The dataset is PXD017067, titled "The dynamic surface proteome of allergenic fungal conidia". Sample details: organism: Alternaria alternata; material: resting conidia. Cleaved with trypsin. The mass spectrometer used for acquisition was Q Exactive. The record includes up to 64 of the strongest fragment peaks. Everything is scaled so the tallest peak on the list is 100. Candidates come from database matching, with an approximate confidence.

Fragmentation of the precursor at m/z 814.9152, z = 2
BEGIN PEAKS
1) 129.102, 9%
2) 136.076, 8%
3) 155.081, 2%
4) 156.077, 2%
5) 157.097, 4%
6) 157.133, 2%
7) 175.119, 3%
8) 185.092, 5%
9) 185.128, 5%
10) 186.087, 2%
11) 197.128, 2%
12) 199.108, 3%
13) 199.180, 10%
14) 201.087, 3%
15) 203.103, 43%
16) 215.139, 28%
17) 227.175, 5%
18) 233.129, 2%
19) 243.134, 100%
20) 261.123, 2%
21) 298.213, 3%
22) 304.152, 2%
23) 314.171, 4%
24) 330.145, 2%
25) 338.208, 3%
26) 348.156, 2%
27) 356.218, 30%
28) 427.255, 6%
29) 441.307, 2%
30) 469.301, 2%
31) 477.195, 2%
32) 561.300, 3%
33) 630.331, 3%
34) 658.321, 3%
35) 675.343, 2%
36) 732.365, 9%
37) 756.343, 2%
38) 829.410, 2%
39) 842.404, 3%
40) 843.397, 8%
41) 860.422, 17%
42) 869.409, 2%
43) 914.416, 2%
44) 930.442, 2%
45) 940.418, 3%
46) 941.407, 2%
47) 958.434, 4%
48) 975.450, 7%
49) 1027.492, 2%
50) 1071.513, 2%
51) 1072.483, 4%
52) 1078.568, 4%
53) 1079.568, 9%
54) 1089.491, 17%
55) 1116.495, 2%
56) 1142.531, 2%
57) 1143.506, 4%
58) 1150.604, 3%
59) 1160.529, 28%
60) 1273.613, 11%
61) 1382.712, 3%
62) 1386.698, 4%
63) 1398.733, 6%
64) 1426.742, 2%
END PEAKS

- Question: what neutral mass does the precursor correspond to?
  Neutral mass: 1627.816 Da; formula: (m/z − 1.00728) × 2.

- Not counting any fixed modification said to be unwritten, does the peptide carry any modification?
  None.

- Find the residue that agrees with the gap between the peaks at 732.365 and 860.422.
  Spacing 128.057 -> glutamine (Q), residue mass 128.059.

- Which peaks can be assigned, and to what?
  internal-IA-CO 157.133 | y2-H2O 185.092 | internal-IA 185.128 | internal-AN 186.087 | internal-TP 199.108 | internal-II-CO 199.180 | y2 203.103 | a2 215.139 | internal-II 227.175 | b2 243.134 | internal-IIA 298.213 | y3 304.152 | b3-H2O 338.208 | b3 356.218 | internal-EIIA 427.255 | a4 441.307 | b4 469.301 | y5 561.300 | y6-NH3 658.321 | y6 675.343 | y7 732.365 | y8-NH3 843.397 | y8 860.422 | y9 975.450 | y10 1089.491 | y11-NH3 1143.506 | y11 1160.529 | y12 1273.613 | y13 1386.698

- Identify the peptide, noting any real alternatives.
  IEIIANDQGNRTTPS 99%

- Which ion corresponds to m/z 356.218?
  m/z 356.218, ion b3, the first 3 residues (IEI), charge 1+.